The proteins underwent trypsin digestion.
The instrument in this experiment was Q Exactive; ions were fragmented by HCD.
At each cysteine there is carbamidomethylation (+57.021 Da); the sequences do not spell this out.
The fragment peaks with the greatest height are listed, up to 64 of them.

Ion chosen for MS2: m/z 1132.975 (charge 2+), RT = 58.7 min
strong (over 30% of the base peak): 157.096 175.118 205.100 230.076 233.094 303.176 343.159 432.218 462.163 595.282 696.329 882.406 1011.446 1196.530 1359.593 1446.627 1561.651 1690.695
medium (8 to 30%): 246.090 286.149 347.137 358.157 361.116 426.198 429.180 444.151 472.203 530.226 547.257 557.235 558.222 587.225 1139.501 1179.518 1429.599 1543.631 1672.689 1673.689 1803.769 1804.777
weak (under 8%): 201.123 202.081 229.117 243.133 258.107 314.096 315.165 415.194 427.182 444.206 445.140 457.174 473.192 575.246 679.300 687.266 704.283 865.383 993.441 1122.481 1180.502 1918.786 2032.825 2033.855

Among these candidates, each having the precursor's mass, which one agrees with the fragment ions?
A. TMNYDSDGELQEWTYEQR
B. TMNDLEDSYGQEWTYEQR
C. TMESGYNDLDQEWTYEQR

Answer: B, TMNDLEDSYGQEWTYEQR.

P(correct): 99%
Annotated peaks: {"175.12": "y1", "201.12": "internal DL-CO", "202.08": "internal ND-CO", "205.10": "a2", "229.12": "internal DL", "230.08": "internal ND", "233.09": "b2", "243.13": "internal LE", "246.09": "internal MN", "258.11": "internal QE", "286.15": "y2-NH3", "303.18": "y2", "343.16": "internal NDL", "347.14": "b3", "358.16": "internal DLE", "361.12": "internal MND", "415.19": "y3-NH3", "432.22": "y3", "444.15": "b4-H2O", "445.14": "b4-NH3", "462.16": "b4", "472.20": "internal NDLE", "557.24": "b5-H2O", "558.22": "b5-NH3", "575.25": "b5", "595.28": "y4", "679.30": "y5-NH3", "687.27": "b6-NH3", "696.33": "y5", "704.28": "b6", "865.38": "y6-NH3", "882.41": "y6", "993.44": "y7-H2O", "1011.45": "y7", "1122.48": "y8-NH3", "1139.50": "y8", "1179.52": "y9-NH3", "1196.53": "y9", "1359.59": "y10", "1429.60": "y11-NH3", "1446.63": "y11", "1543.63": "y12-H2O", "1561.65": "y12", "1672.69": "y13-H2O", "1673.69": "y13-H2O isotope", "1690.70": "y13", "1803.77": "y14", "1804.78": "y14 isotope", "1918.79": "y15", "2032.83": "y16"}